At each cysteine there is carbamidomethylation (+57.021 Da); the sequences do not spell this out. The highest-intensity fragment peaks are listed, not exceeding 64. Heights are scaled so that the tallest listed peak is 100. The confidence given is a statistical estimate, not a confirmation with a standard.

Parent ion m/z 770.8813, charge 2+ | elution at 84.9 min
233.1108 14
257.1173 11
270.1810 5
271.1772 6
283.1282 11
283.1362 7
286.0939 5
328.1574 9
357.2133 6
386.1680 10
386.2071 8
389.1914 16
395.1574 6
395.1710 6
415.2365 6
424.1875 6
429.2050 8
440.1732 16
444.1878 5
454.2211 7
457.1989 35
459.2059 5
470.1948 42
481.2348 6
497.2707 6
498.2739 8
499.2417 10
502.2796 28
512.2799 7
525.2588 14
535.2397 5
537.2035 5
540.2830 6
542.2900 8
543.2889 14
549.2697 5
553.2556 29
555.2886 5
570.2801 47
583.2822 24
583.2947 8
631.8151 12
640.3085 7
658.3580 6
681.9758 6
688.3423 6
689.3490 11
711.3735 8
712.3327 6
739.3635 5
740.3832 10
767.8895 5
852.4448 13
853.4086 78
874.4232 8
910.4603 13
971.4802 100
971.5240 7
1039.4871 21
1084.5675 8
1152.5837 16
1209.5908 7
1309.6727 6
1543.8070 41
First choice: ANAAELPWGEIGVDV [99%]
PTMs: none
Calculated mass: 1539.7569 Da
Mass error: -5.8 ppm
Neutral mass: 1539.748 Da
Cleavage: one end was not made by the enzyme
Residues whose order the peaks leave open: A1-A3, G9-E10, D14-V15
Fragment assignments: y2 = 233.1108; b3 = 257.1173; int IGV = 270.1810; b4 = 328.1574; y4 = 389.1914; a5 = 429.2050; b5-NH3 = 440.1732; b5 = 457.1989; int PWGE = 470.1948; y5 = 502.2796; a6 = 542.2900; b6-NH3 = 553.2556; b6 = 570.2801; int PWGEI = 583.2822; y7 = 688.3423; b8 = 853.4086; y8 = 874.4232; y9 = 971.4802; b10 = 1039.4871; y10 = 1084.5675; b11 = 1152.5837; b12 = 1209.5908

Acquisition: Enzyme: trypsin.